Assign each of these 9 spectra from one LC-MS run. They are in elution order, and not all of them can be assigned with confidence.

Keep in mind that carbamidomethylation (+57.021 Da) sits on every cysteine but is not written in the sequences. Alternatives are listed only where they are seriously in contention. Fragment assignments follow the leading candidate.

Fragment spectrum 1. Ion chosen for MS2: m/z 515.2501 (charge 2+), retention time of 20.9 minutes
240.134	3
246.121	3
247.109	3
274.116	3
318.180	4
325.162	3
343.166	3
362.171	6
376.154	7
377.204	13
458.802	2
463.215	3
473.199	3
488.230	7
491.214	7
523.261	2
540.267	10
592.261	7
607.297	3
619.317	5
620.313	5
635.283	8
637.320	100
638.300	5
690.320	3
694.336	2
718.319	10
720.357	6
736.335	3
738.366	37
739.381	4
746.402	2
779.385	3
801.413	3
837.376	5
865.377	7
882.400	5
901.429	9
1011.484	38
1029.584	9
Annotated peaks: y3 +TEK (377.204) | y4 +Y (540.267) | y5 +P (637.320) | y6 +T (738.366) | y7 +Y (901.429) | y6-H2O (720.357) | b2-H2O (274.116) | b3-NH3 (376.154) | b4-NH3 (473.199) | b5-H2O (635.283) | b6-H2O (736.335) | b7-H2O (865.377) | int YTP (362.171) | int PYTE (491.214)
Assignment: QYTPYTEK (confident)

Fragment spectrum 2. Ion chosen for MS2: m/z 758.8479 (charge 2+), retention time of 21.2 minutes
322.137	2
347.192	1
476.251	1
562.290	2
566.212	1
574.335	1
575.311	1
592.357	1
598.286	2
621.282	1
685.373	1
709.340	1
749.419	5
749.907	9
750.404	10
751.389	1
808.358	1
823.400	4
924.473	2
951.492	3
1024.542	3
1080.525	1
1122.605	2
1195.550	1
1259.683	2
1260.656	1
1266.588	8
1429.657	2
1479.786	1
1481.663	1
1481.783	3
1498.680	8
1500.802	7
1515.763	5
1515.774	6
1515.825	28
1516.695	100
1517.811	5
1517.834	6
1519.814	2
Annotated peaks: y3 +AEK (347.192) | y5 +SQ (562.290) | y6 +F (709.340) | y7 +N (823.400) | y8 +K (951.492) | y8^2+ (476.251) | y9 +E (1080.525) | y10 +D (1195.550) | y10^2+ (598.286) | y11 +A (1266.588) | y12 +Y (1429.657) | b3 +SYA (322.137) | b5 +DE (566.212) | b7 +KN (808.358) | b11^2+ (621.282) | parent (1516.695)
Assignment: SYADEKNFSQAEK (fairly confident)

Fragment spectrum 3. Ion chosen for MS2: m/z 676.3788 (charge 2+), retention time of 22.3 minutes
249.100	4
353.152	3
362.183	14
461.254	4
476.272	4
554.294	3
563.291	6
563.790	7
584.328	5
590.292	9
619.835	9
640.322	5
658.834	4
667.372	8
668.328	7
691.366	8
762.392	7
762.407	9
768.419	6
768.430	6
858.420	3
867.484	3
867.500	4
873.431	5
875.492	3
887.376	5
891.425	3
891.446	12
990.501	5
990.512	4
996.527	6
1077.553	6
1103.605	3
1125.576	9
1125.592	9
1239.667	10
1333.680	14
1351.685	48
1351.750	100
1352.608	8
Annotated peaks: y5 (640.322) | y6 +K (768.430) | y7 +V (867.500) | y8 +E (996.527) | y9 +E (1125.576) | y9^2+ (563.291) | y10^2+ +L (619.835) | b5 (584.328) | b7 +KY (875.492) | b9 +SD (1077.553) | y9-H2O^2+ (554.294) | parent-H2O^2+ (667.372) | parent (1351.750) | y9^2+ isotope (563.790)
Assignment: ILEEVKYSDKK (confident)

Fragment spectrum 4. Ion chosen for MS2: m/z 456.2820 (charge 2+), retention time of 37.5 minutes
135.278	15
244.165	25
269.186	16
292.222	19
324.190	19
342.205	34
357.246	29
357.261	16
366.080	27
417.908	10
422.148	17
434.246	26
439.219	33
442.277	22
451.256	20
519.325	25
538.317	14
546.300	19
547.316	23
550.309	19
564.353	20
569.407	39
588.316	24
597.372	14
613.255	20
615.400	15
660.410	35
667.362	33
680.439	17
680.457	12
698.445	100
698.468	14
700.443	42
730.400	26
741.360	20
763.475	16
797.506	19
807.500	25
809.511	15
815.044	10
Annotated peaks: y2 +PK (244.165) | y3 +L (357.246) | y5 +LV (569.407) | y6 +E (698.445) | y7 +V (797.506) | y6-H2O (680.439) | b4-NH3 (439.219)
Assignment: NVELVLPK (confident)

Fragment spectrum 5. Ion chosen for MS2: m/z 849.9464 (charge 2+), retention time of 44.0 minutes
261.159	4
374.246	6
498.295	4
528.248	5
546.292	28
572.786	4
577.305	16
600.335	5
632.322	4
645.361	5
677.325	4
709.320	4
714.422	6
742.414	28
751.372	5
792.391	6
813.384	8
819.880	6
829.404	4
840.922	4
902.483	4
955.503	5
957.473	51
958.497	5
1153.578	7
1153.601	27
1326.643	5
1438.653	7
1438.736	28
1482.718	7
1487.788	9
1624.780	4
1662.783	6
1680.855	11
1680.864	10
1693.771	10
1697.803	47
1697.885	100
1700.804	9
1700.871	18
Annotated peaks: y8 (957.473) | y10 +PV (1153.601) | y10^2+ (577.305) | y13 +LGD (1438.736) | b2 +FL (261.159) | b3 +L (374.246) | b5 +GD (546.292) | b7 +PV (742.414) | a7 (714.422)
Assignment: FLLGDPVPNSNQEIR (fairly confident)

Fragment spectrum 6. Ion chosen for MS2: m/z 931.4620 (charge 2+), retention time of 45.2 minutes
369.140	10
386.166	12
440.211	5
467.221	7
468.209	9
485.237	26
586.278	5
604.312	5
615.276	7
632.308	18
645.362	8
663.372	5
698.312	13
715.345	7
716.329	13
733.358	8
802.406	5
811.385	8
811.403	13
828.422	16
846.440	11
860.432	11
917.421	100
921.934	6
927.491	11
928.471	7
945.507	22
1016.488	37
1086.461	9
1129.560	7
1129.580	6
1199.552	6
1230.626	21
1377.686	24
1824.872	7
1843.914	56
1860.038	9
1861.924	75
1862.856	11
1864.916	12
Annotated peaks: y8 (917.421) | y9 +V (1016.488) | y10 +L (1129.580) | y11 +T (1230.626) | y12 +F (1377.686) | b3 +QEQ (386.166) | b4 +V (485.237) | b5 +F (632.308) | b6 +T (733.358) | b7 +L (846.440) | b8 +V (945.507) | b3-NH3 (369.140) | b4-H2O (467.221) | b4-NH3 (468.209) | b5-NH3 (615.276) | b6-H2O (715.345) | b6-NH3 (716.329) | b7-H2O (828.422) | b8-H2O (927.491) | b8-NH3 (928.471) | a5 (604.312) | parent (1861.924)
Assignment: QEQVFTLVPDNESDLK (fairly confident)

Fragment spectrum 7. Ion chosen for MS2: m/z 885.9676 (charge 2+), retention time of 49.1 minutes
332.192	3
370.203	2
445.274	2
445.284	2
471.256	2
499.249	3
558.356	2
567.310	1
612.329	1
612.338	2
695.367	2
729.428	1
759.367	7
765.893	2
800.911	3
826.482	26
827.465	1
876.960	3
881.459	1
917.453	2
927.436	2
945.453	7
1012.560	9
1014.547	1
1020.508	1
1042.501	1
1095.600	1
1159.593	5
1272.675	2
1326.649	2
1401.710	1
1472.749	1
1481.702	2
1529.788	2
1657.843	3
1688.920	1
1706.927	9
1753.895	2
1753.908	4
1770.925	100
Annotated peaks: y3 +QGK (332.192) | y4 +I (445.274) | y5 +I (558.356) | y7 +GN (729.428) | y8 +P (826.482) | y9 +W (1012.560) | y10 +M(ox) (1159.593) | y11 +L (1272.675) | y12 +E (1401.710) | y13 +A (1472.749) | y14 +G (1529.788) | y15^2+ +A (800.911) | y16 +G (1657.843) | b5 (370.203) | b6 +E (499.249) | b7 +L (612.338) | b8 +M(ox) (759.367) | b9 +W (945.453) | b10 +P (1042.501) | b13 +GNI (1326.649) | y10-CH4SO (1095.600) | b8-CH4SO (695.367) | b9-H2O (927.436) | a6 (471.256) | a9 (917.453) | parent-H2O^2+ (876.960) | parent (1770.925)
Assignment: LGAGAELM(ox)WPGNIIQGK (confident)

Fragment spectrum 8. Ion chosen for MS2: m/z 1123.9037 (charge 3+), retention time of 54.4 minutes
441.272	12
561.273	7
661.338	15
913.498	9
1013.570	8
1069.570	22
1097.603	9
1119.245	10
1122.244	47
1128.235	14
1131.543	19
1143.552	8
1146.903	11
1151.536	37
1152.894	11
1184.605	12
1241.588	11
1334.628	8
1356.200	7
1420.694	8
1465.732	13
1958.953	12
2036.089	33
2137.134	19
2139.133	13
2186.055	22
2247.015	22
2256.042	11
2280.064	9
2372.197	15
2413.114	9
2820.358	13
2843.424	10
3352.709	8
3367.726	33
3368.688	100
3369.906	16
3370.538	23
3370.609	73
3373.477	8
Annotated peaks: y5 (561.273) | y10 (1097.603) | y19 (2036.089) | y20 +T (2137.134) | b4 (441.272) | b13 (1334.628) | b19 (1958.953) | b21 +QV (2186.055)
Assignment: DVLISTGSNSCVTPNISNVQVSPNLLVSNANR (tentative)

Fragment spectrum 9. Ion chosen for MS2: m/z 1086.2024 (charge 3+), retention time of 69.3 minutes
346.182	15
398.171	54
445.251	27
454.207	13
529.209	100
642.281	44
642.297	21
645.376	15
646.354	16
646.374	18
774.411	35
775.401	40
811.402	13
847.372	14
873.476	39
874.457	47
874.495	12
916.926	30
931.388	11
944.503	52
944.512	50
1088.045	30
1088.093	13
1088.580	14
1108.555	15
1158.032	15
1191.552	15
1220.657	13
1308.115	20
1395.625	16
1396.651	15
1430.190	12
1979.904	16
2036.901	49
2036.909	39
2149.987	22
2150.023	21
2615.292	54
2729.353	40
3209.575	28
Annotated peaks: y3 +NGR (346.182) | y4 +V (445.251) | y6 +SI (645.376) | y7 +E (774.411) | y8 +V (873.476) | y9 +A (944.512) | y11 +IY (1220.657) | y23 (2615.292) | y25^2+ +MI (1430.190) | b4 (398.171) | b5 +M (529.209) | b6 +I (642.297) | b16^2+ (916.926) | b17 +F (1979.904) | b18 +G (2036.909) | b19 +I (2149.987)
Assignment: (pyro)-QTNAMISNSFIHTFQEFGIYAVESIVNGR (fairly confident)

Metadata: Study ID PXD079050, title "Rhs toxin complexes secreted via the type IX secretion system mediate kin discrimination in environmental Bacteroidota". This one is from Chryseobacterium nematophagum. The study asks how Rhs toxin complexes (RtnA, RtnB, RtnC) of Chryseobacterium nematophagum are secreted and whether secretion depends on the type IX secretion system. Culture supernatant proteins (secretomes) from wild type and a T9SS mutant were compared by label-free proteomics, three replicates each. Recorded for this sample: material: culture supernatant (secreted proteins); genotype: wild type; time: overnight culture; extract: TCA precipitation. Proteolysis was carried out with trypsin. For these measurements the instrument was timsTOF HT.